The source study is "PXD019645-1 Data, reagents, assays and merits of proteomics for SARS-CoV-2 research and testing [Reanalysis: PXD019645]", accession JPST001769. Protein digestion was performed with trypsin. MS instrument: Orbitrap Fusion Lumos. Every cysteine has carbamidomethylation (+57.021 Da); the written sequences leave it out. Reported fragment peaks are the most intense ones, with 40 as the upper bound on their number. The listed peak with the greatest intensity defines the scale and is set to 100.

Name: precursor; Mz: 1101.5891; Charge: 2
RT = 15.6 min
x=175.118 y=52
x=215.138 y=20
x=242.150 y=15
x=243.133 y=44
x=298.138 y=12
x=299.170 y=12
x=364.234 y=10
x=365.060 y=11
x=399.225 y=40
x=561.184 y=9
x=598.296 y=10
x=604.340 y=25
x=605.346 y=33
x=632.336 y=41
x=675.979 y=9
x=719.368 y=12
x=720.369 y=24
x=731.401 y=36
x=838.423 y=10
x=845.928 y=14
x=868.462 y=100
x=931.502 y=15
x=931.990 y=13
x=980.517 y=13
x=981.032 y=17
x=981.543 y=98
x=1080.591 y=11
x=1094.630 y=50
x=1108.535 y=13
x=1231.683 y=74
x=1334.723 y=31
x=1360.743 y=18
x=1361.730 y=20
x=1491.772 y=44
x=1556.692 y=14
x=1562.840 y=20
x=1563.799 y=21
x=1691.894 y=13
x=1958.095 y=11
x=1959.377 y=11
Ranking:
  LEVGIQAMEHLIHVLQTDR - very strong, 99%
Modified residues: none; Formula: C96H160N28O29S; Calculated monoisotopic mass: 2201.1627 Da; Mass error: +0.4 ppm; Intensity explained: 69%; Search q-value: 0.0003; Residues whose order the peaks leave open: L1-E2, V3-G4, Q6-A7, L15-D18
Matched peaks:
175.118: y(1)
215.138: a(2)
242.150: int. IQ
243.133: b(2)
299.170: int. GIQ
364.234: int. HLI
399.225: b(4)
632.336: y(5)
731.401: y(6)
845.928: y(14) 2+
868.462: y(7)
980.517: y(17) 2+
981.543: y(8)
1094.630: y(9)
1108.535: b(10)
1231.683: y(10)
1334.723: b(12)
1360.743: y(11)
1491.772: y(12)